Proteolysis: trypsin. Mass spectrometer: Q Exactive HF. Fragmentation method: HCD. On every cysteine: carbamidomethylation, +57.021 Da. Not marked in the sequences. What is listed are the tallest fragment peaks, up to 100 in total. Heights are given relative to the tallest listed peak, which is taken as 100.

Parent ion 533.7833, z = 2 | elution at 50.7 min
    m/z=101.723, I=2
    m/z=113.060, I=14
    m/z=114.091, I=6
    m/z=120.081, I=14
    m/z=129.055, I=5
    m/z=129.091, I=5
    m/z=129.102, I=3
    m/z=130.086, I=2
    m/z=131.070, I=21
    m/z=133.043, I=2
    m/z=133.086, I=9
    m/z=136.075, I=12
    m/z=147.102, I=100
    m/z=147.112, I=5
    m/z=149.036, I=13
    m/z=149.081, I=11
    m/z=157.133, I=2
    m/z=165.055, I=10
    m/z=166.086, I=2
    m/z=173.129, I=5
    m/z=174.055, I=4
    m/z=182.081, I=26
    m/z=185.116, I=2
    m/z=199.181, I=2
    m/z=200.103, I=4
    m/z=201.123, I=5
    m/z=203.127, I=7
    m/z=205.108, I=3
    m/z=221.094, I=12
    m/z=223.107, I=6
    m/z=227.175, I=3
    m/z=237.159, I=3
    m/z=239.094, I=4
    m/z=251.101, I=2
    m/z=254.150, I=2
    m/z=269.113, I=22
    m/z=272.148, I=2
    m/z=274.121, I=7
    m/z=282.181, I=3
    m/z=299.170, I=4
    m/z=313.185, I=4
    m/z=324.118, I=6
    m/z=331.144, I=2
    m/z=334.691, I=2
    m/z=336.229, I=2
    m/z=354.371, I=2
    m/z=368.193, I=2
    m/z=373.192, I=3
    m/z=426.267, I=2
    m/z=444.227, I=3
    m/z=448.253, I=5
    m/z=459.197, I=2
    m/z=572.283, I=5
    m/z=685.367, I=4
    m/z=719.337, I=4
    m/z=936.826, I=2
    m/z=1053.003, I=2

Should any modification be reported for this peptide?
No.

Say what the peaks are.
ion	m/z
y1	182.081
y2	269.113
b2	274.121
b3	373.192
b4	444.227
b5	572.283
b6	685.367
y2-H2O	251.101
internal VAQ	299.170
internal AQI	313.185
internal CVA	331.144
C(cam) immonium	133.043
Y immonium	136.075

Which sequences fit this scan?
LCVAQILSY - 0.99

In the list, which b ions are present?
b2, b3, b4, b5 and b6.